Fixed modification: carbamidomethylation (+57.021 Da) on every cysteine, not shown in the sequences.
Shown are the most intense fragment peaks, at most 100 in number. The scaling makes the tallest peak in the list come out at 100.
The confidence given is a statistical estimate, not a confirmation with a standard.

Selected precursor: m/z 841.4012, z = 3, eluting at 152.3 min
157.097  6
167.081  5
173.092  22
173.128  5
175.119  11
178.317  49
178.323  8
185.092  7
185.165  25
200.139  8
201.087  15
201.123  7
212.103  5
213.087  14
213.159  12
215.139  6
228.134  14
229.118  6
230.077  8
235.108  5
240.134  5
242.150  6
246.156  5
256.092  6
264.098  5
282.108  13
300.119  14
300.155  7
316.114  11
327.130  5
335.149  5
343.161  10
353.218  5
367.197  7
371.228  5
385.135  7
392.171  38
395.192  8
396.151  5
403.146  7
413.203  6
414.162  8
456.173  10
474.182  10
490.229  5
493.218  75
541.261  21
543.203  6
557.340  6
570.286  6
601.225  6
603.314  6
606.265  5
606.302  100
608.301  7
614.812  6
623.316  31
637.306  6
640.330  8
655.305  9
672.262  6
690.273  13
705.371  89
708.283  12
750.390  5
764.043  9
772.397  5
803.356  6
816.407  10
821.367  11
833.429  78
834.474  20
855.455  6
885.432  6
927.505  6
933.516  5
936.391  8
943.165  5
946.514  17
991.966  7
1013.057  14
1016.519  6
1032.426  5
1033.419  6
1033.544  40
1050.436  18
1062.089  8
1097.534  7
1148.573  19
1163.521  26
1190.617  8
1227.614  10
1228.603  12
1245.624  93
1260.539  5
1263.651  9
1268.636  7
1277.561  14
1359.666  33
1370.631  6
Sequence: AEDSASFLDNINPDSLQVLTGCR
Confidence: very high
Monoisotopic mass: 2521.1755 Da
Bond coverage: 20 of 22
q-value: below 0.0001
Measured neutral mass: 2521.182 Da
Stretches of unproven order: A1-E2, S6-F7
Ion assignments: a(2) at 173.092 | SL-CO internal at 173.128 | y(1) at 175.119 | PD-CO internal at 185.092 | VL-CO internal at 185.165 | NI-CO internal at 200.139 | b(2) at 201.087 | SL internal at 201.123 | NP internal at 212.103 | PD internal at 213.087 | VL internal at 213.159 | LT internal at 215.139 | NI internal at 228.134 | LD internal at 229.118 | DN internal at 230.077 | SF internal at 235.108 | LQ internal at 242.150 | PDS-H2O internal at 282.108 | PDS internal at 300.119 | b(3) at 316.114 | NPD internal at 327.130 | y(2) at 335.149 | LDN internal at 343.161 | VLTG internal at 371.228 | b(4)-H2O at 385.135 | y(3) at 392.171 | b(4) at 403.146 | PDSL internal at 413.203 | NPDS internal at 414.162 | b(5)-H2O at 456.173 | b(5) at 474.182 | FLDN internal at 490.229 | y(4) at 493.218 | PDSLQ internal at 541.261 | b(6)-H2O at 543.203 | y(5) at 606.302 | y(11) 2+ at 623.316 | PDSLQV internal at 640.330 | b(7)-H2O at 690.273 | y(6) at 705.371 | b(7) at 708.283 | b(8)-H2O at 803.356 | y(7)-NH3 at 816.407 | b(8) at 821.367 | y(7) at 833.429 | b(9) at 936.391 | y(8) at 946.514 | y(9)-NH3 at 1016.519 | b(10)-H2O at 1032.426 | b(10)-NH3 at 1033.419 | y(9) at 1033.544 | b(10) at 1050.436 | y(10) at 1148.573 | b(11) at 1163.521 | y(11)-H2O at 1227.614 | y(11)-NH3 at 1228.603 | y(11) at 1245.624 | b(12)-NH3 at 1260.539 | b(12) at 1277.561 | y(12) at 1359.666

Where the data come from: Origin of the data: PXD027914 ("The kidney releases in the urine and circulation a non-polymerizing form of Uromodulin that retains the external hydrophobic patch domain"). Experimental condition: organism: Homo sapiens; method: Orbitrap Fusion Lumos, trypsin digest, EThcD. Protein cleavage by trypsin. Fragmentation: HCD.